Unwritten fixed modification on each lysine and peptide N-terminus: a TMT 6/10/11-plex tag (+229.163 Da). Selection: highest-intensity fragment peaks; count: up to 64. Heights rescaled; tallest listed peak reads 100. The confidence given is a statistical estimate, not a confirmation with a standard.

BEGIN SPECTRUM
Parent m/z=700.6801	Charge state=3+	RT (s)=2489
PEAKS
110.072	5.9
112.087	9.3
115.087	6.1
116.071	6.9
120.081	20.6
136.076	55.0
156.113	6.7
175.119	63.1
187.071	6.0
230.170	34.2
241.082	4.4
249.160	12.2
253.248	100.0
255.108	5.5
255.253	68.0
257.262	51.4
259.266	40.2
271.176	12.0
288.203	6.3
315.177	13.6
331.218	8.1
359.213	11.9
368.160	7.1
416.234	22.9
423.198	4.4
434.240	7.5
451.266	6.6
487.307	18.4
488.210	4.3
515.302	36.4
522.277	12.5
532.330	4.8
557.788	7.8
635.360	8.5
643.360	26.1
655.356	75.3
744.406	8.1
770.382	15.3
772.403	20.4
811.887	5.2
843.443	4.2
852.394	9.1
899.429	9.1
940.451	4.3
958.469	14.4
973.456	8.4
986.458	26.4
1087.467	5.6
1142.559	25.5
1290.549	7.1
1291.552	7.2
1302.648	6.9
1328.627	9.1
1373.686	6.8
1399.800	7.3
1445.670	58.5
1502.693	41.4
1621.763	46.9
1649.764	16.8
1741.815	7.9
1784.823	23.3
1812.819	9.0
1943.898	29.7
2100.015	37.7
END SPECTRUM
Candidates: {"EGVQEADRSEDGFYIR": "very strong"}
Calculated mass: 2099.0123 Da | Precursor mass error: +3.0 ppm | Matched intensity: 65% | Backbone bonds with an ion: 15 of 15 | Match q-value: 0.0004 | Precursor neutral mass: 2099.018 Da | Residues whose order the peaks leave open: none
Ions assigned:
ion	m/z
y1	175.119
y2	288.203
y3	451.266
y5	655.356
y6	770.382
y7	899.429
y8	986.458
y9	1142.559
y11	1328.627
y15	1741.815
b1	359.213
b2	416.234
b3	515.302
b4	643.360
b5	772.403
b6	843.443
b7	958.469
b8(2+)	557.788
b11	1445.670
b12	1502.693
b13	1649.764
b14	1812.819
y2-NH3	271.176
y3-NH3	434.240
b7-H2O	940.451
a1	331.218
a3	487.307
a5	744.406
a13	1621.763
a14	1784.823
p	2100.015
int(AD)	187.071
int(GFY)	368.160
int(DRSE)	488.210
Imm-R-NH3	112.087
Imm-F	120.081
Imm-Y	136.076
intact tag	230.170

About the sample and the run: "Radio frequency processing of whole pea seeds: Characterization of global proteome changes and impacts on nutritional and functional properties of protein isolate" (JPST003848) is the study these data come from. Organism: Lathyrus oleraceus subsp. oleraceus. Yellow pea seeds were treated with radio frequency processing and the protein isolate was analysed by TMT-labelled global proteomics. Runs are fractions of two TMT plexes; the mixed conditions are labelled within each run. Sample details: material: seed protein isolate. The digest was prepared with trypsin. Source instrument: Q Exactive.